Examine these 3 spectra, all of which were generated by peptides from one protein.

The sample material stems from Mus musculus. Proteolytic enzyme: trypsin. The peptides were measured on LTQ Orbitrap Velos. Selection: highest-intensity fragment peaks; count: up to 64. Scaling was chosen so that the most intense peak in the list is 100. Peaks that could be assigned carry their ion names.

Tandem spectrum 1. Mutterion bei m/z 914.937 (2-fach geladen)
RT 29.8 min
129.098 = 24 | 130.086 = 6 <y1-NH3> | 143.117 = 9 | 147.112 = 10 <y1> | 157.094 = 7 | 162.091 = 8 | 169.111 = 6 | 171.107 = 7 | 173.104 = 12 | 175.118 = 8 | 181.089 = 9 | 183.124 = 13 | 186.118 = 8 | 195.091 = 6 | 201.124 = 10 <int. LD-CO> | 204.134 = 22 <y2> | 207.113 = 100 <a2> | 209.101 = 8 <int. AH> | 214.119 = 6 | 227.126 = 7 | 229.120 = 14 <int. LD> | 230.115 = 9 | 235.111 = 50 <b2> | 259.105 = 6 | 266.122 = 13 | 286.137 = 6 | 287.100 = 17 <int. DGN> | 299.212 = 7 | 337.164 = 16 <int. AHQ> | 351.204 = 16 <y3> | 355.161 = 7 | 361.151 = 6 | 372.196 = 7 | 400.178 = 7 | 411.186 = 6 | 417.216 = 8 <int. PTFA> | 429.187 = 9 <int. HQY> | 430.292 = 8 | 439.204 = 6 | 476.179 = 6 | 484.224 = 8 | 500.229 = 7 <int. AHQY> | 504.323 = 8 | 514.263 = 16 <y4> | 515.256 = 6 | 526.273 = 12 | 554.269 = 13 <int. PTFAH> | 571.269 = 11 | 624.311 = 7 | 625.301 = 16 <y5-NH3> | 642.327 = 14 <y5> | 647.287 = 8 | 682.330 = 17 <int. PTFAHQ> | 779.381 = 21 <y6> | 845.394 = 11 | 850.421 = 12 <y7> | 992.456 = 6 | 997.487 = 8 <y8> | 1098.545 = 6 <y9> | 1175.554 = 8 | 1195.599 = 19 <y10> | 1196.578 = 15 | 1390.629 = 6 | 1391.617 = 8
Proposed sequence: SFLDGNPTFAHQYFGK
Reliability: very strong, 99%

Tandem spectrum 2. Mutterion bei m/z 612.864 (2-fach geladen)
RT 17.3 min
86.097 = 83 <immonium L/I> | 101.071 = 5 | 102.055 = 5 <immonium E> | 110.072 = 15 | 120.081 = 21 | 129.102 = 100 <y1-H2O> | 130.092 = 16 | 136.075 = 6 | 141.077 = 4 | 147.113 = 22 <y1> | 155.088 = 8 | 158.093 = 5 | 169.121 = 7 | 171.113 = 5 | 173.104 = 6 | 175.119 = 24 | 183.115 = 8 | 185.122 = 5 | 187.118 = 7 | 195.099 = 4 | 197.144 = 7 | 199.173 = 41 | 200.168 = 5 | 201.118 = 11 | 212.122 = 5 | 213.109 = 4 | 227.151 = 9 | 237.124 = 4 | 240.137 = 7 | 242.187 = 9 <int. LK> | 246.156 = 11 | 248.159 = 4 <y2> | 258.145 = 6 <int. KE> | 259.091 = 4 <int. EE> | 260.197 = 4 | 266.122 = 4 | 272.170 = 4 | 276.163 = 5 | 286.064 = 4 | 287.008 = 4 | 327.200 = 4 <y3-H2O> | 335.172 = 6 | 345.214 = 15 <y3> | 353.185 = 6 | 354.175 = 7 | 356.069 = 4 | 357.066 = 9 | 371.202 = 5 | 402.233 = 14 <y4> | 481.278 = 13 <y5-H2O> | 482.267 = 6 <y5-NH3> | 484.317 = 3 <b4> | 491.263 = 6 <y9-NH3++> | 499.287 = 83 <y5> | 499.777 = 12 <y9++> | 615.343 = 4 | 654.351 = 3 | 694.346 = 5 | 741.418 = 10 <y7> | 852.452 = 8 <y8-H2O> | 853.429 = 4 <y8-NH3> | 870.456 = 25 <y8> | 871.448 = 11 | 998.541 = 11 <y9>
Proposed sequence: ILKEELPGPTK
Reliability: very strong, 99%

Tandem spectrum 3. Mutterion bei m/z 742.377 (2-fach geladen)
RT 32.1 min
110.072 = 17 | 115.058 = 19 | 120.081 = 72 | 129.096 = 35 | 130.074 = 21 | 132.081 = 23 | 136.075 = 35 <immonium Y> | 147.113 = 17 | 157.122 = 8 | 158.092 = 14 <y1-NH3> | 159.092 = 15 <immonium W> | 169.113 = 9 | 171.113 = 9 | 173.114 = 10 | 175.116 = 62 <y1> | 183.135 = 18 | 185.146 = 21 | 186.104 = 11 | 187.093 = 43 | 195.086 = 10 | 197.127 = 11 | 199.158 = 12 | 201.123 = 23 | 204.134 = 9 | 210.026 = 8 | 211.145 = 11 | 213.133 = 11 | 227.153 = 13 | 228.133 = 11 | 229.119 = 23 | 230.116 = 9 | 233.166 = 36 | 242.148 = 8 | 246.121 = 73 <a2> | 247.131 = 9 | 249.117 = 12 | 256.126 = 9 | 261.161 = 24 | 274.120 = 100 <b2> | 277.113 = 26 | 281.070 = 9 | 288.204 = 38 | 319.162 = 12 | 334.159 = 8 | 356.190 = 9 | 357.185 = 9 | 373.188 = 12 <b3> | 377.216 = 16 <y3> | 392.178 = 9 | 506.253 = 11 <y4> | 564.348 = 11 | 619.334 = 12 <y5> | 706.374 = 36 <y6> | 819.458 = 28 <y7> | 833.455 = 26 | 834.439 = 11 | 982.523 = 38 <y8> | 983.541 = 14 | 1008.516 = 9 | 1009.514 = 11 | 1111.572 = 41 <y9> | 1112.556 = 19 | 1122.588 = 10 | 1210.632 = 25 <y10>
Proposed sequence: SWVEYLSLETTR
Reliability: very strong, 99%

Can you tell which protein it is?
Rod cGMP-specific 3',5'-cyclic phosphodiesterase subunit beta (Pde6b, P23440).

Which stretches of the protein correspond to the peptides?
SFLDGNPTFAHQYFGK (10-25), ILKEELPGPTK (488-498), SWVEYLSLETTR (694-705).

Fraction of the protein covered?
39 of 856 residues; coverage 5%.